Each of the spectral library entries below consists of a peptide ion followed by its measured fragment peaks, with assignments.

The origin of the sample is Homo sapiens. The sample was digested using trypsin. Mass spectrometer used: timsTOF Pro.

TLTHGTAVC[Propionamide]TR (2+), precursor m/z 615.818
<pre>
215.139 130 (b2)
262.140 55
303.173 94
312.131 56
419.166 61
428.703 65
438.246 67
445.164 62
449.733 58
453.247 103 (b4)
458.230 422 (y8++)
478.229 152 (b9++)
491.756 67
499.749 109 (y9-H2O++)
508.751 374 (y9++)
509.272 97
513.271 92
513.784 58
520.258 71
554.721 65
572.312 70
576.234 66
578.277 55
594.312 76
603.305 58
604.250 59
605.326 174
606.814 293 (prec-H2O++)
607.810 148
620.321 73 (y5)
630.310 70
657.364 79
658.357 61
663.673 63
704.309 55
718.348 72
721.370 426 (y6)
734.368 176
746.341 90
756.418 72
756.433 57
760.381 66 (y7-H2O)
774.338 68
775.353 151
777.374 118
778.389 999 (y7)
780.386 118
785.364 56
844.477 56
863.406 164
874.404 98
888.430 99
890.451 98
915.440 261 (y8)
916.455 94
919.419 60
930.457 64
957.462 69
964.552 79
990.477 60
993.488 128
1001.510 99
1016.495 167 (y9)
1113.462 201
</pre>
P(correct): 99%

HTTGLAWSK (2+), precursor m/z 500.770
<pre>
234.147 200 (y2)
239.115 213 (b2)
312.155 188
318.175 209
337.152 154
343.201 195 (int(TGLA))
356.191 220
368.186 164
383.194 264
397.186 206 (b4)
416.176 151
420.231 204 (y3)
422.218 152
426.236 155
444.248 205
464.253 233
468.252 277
469.755 184
482.273 381 (a5)
491.260 225 (y4)
491.738 150
491.758 357 (prec-H2O++)
492.263 691 (b5-H2O)
510.268 398 (b5)
529.294 295
532.278 201
553.317 205
559.274 285
563.295 423 (b6-H2O)
576.311 148
581.306 834 (b6)
593.302 192
604.309 192
624.258 224
625.297 312
633.328 155
641.291 156
642.331 286
643.303 230
659.383 170
661.314 225
661.370 530 (y6)
687.367 274
689.333 150
691.339 557
694.343 290
717.377 999
718.354 163
725.372 358
739.378 217
749.378 217 (b7-H2O)
756.441 181
757.438 328
758.364 155
762.413 447 (y7)
767.388 181 (b7)
781.375 873
799.386 205
804.425 582
805.414 502
863.467 598 (y8)
870.472 310
886.469 148
903.485 333
</pre>
P(correct): 99%

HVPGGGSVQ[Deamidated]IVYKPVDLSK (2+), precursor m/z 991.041
<pre>
209.143 89 (a2)
237.137 227 (b2)
239.147 107
286.152 68
310.151 65
346.182 72
347.233 86 (y3)
429.234 54 (int(SVQ[Deamidated]I))
437.217 56
462.259 64 (y4)
553.328 55
579.298 46
584.261 48
585.307 80
592.283 56 (b7)
596.352 44
640.370 74 (y6-H2O)
658.377 373 (y6)
696.369 192
697.357 51
738.916 81 (y13++)
742.912 47
787.472 51
787.490 64
787.534 104
795.441 65
796.423 112
803.436 59
808.934 151 (b16-H2O++)
819.444 43
820.412 43
824.460 75 (y16++)
831.430 46
872.482 150
872.504 45
872.982 999 (y17++)
873.447 69
899.896 102
917.985 67 (b18++)
922.510 106 (y18++)
924.020 62
926.984 99
933.485 58 (b10)
934.464 80
945.497 61
949.525 73
949.544 116 (y8)
982.011 67
982.036 50 (prec-H2O++)
984.032 131
993.031 80
1032.544 57 (b11)
1032.571 49
1048.597 54 (y9)
1056.548 58
1082.585 46
1087.578 130
1089.573 59
1186.637 50
1290.748 56 (y11)
1323.711 67 (b13)
1397.755 64
1398.734 88
1431.745 47
</pre>
P(correct): 98%